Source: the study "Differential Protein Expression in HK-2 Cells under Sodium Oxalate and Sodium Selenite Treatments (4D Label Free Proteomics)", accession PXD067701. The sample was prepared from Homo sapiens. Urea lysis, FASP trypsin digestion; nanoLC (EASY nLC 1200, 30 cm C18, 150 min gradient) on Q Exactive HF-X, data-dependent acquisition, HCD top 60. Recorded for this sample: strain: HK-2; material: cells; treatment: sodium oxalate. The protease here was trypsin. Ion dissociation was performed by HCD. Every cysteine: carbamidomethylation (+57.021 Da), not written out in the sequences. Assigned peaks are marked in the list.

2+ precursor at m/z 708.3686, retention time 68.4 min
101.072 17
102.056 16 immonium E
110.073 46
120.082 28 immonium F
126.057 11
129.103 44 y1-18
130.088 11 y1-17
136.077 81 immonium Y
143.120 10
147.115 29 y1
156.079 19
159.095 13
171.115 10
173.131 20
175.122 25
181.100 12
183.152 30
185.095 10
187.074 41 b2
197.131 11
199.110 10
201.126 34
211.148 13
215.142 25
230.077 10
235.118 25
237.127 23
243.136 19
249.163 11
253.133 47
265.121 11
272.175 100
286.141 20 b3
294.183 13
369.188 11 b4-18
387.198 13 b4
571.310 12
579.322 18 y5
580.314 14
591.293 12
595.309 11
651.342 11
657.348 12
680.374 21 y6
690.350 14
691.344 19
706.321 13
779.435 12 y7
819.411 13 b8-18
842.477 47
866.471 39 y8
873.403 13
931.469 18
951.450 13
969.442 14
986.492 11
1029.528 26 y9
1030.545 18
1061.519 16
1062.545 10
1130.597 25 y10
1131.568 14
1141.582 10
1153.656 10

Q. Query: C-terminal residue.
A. It is lysine (K).

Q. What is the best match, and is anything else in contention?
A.
1) GEVTYSVTGFLDK, probability 0.99

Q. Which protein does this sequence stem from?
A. Unconventional myosin-Ic (MYO1C, O00159), residues 549 to 561.

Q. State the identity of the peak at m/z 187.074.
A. Ion: b2. m/z: 187.074. Corresponds to the first 2 residues (GE), charge 1+.

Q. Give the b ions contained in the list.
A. b2, b3 and b4.